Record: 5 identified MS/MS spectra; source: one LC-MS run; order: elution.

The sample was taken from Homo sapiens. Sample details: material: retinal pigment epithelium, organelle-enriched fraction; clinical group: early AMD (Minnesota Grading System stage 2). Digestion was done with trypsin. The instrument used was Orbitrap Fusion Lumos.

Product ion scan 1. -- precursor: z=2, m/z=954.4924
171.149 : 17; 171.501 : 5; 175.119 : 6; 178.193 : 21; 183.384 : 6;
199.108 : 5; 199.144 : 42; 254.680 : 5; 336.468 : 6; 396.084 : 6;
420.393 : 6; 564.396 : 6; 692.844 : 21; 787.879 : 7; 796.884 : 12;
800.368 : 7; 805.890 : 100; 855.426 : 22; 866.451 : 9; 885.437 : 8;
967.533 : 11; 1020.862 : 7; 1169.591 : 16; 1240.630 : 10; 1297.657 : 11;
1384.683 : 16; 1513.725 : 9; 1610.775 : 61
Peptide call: VVVPEGSASDTHEQAILR
Confidence in the match: probable
Close rivals: none
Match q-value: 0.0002; Source protein: Dolichyl-diphosphooligosaccharide--protein glycosyltransferase subunit 2 (RPN2, P04844)
Identified fragments:
171.149 : 17 (a2); 171.501 : 5 (unassigned); 175.119 : 6 (y1); 178.193 : 21 (unassigned); 183.384 : 6 (unassigned);
199.108 : 5 (unassigned); 199.144 : 42 (b2); 254.680 : 5 (unassigned); 336.468 : 6 (unassigned); 396.084 : 6 (unassigned);
420.393 : 6 (unassigned); 564.396 : 6 (unassigned); 692.844 : 21 (y13(2+)); 787.879 : 7 (unassigned); 796.884 : 12 (y15-H2O(2+));
800.368 : 7 (unassigned); 805.890 : 100 (y15(2+)); 855.426 : 22 (y16(2+)); 866.451 : 9 (unassigned); 885.437 : 8 (unassigned);
967.533 : 11 (y8); 1020.862 : 7 (unassigned); 1169.591 : 16 (y10); 1240.630 : 10 (y11); 1297.657 : 11 (unassigned);
1384.683 : 16 (y13); 1513.725 : 9 (y14); 1610.775 : 61 (y15)

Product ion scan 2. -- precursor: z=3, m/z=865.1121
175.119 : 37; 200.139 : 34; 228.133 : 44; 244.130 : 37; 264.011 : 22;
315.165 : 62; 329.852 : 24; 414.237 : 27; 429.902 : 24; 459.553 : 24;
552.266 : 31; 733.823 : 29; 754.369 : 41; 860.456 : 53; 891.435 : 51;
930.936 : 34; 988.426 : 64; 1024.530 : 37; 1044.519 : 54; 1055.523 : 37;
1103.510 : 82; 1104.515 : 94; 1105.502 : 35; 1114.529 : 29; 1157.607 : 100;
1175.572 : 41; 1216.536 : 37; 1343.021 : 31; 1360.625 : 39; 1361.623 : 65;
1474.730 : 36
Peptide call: DKAVAFQNPQTHVIENLHAAAYR
Confidence in the match: probable
Close rivals: none
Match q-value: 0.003; Source protein: Cytochrome b-c1 complex subunit 2, mitochondrial (UQCRC2, P22695)
Identified fragments:
175.119 : 37 (y1); 200.139 : 34 (unassigned); 228.133 : 44 (unassigned); 244.130 : 37 (b2); 264.011 : 22 (unassigned);
315.165 : 62 (b3); 329.852 : 24 (unassigned); 414.237 : 27 (b4); 429.902 : 24 (unassigned); 459.553 : 24 (unassigned);
552.266 : 31 (unassigned); 733.823 : 29 (unassigned); 754.369 : 41 (unassigned); 860.456 : 53 (y15(2+)); 891.435 : 51 (unassigned);
930.936 : 34 (unassigned); 988.426 : 64 (unassigned); 1024.530 : 37 (unassigned); 1044.519 : 54 (y9); 1055.523 : 37 (unassigned);
1103.510 : 82 (unassigned); 1104.515 : 94 (unassigned); 1105.502 : 35 (unassigned); 1114.529 : 29 (unassigned); 1157.607 : 100 (y10);
1175.572 : 41 (unassigned); 1216.536 : 37 (unassigned); 1343.021 : 31 (unassigned); 1360.625 : 39 (unassigned); 1361.623 : 65 (unassigned);
1474.730 : 36 (unassigned)

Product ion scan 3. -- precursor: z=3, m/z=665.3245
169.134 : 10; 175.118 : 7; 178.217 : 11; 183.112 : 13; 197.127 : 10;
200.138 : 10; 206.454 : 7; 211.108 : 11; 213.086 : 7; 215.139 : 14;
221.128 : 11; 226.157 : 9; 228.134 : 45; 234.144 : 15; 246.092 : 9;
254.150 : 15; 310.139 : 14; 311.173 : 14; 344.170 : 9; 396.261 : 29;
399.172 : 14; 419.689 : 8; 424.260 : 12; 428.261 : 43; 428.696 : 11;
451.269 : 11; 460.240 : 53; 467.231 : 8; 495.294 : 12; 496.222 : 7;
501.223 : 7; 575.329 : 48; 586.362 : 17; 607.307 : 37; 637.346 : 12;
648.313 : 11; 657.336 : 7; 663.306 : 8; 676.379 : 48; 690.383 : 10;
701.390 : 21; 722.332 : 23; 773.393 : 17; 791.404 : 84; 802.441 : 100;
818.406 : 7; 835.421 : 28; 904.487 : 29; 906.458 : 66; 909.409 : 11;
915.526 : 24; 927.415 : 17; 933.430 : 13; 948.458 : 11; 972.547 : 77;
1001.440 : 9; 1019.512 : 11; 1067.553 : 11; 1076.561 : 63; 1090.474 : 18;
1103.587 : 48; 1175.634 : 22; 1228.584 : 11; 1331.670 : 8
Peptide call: APDELHYTYLDTFGRPV
Confidence in the match: secure
Close rivals: none
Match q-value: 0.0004; Source protein: Dolichyl-diphosphooligosaccharide--protein glycosyltransferase subunit 1 (RPN1, P04843)
Identified fragments:
169.134 : 10 (unassigned); 175.118 : 7 (unassigned); 178.217 : 11 (unassigned); 183.112 : 13 (unassigned); 197.127 : 10 (y2-H2O);
200.138 : 10 (unassigned); 206.454 : 7 (unassigned); 211.108 : 11 (unassigned); 213.086 : 7 (unassigned); 215.139 : 14 (y2);
221.128 : 11 (unassigned); 226.157 : 9 (unassigned); 228.134 : 45 (unassigned); 234.144 : 15 (unassigned); 246.092 : 9 (unassigned);
254.150 : 15 (unassigned); 310.139 : 14 (unassigned); 311.173 : 14 (unassigned); 344.170 : 9 (unassigned); 396.261 : 29 (unassigned);
399.172 : 14 (unassigned); 419.689 : 8 (unassigned); 424.260 : 12 (unassigned); 428.261 : 43 (y4); 428.696 : 11 (unassigned);
451.269 : 11 (unassigned); 460.240 : 53 (unassigned); 467.231 : 8 (unassigned); 495.294 : 12 (unassigned); 496.222 : 7 (unassigned);
501.223 : 7 (unassigned); 575.329 : 48 (y5); 586.362 : 17 (unassigned); 607.307 : 37 (unassigned); 637.346 : 12 (unassigned);
648.313 : 11 (unassigned); 657.336 : 7 (y11-H2O(2+)); 663.306 : 8 (b6); 676.379 : 48 (y6); 690.383 : 10 (unassigned);
701.390 : 21 (unassigned); 722.332 : 23 (unassigned); 773.393 : 17 (y7-H2O); 791.404 : 84 (y7); 802.441 : 100 (unassigned);
818.406 : 7 (unassigned); 835.421 : 28 (unassigned); 904.487 : 29 (y8); 906.458 : 66 (unassigned); 909.409 : 11 (b8-H2O);
915.526 : 24 (unassigned); 927.415 : 17 (b8); 933.430 : 13 (unassigned); 948.458 : 11 (unassigned); 972.547 : 77 (unassigned);
1001.440 : 9 (unassigned); 1019.512 : 11 (unassigned); 1067.553 : 11 (y9); 1076.561 : 63 (unassigned); 1090.474 : 18 (b9);
1103.587 : 48 (unassigned); 1175.634 : 22 (unassigned); 1228.584 : 11 (unassigned); 1331.670 : 8 (y11)

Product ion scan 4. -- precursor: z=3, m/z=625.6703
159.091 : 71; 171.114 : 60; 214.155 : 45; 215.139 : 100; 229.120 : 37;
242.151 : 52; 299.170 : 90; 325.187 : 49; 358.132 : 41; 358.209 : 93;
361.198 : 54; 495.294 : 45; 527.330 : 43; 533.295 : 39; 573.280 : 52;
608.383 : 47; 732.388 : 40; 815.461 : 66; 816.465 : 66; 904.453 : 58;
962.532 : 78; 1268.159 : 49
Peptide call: GIQIWSEVFTVEKPGGK
Confidence in the match: probable
Close rivals: none
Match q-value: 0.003; Source protein: Atlastin-3 (ATL3, Q6DD88)
Identified fragments:
159.091 : 71 (immonium W); 171.114 : 60 (b2); 214.155 : 45 (unassigned); 215.139 : 100 (unassigned); 229.120 : 37 (unassigned);
242.151 : 52 (unassigned); 299.170 : 90 (b3); 325.187 : 49 (unassigned); 358.132 : 41 (unassigned); 358.209 : 93 (y4);
361.198 : 54 (unassigned); 495.294 : 45 (unassigned); 527.330 : 43 (unassigned); 533.295 : 39 (unassigned); 573.280 : 52 (unassigned);
608.383 : 47 (unassigned); 732.388 : 40 (y13(2+)); 815.461 : 66 (y8); 816.465 : 66 (y8 isotope); 904.453 : 58 (unassigned);
962.532 : 78 (y9); 1268.159 : 49 (unassigned)

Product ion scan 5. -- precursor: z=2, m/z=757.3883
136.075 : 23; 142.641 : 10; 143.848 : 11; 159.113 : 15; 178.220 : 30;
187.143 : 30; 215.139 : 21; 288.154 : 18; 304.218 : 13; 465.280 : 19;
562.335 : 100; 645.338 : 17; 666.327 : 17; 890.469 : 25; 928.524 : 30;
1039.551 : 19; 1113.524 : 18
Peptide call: SVTIC[Carbamidomethyl]DYLPPHLV
Confidence in the match: probable
Close rivals: none
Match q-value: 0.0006; Source protein: NADH dehydrogenase [ubiquinone] 1 alpha subcomplex subunit 10, mitochondrial (NDUFA10, O95299)
Identified fragments:
136.075 : 23 (immonium Y); 142.641 : 10 (unassigned); 143.848 : 11 (unassigned); 159.113 : 15 (a2); 178.220 : 30 (unassigned);
187.143 : 30 (int TI-CO); 215.139 : 21 (int TI); 288.154 : 18 (b3); 304.218 : 13 (unassigned); 465.280 : 19 (y4);
562.335 : 100 (y5); 645.338 : 17 (unassigned); 666.327 : 17 (unassigned); 890.469 : 25 (unassigned); 928.524 : 30 (unassigned);
1039.551 : 19 (unassigned); 1113.524 : 18 (y9)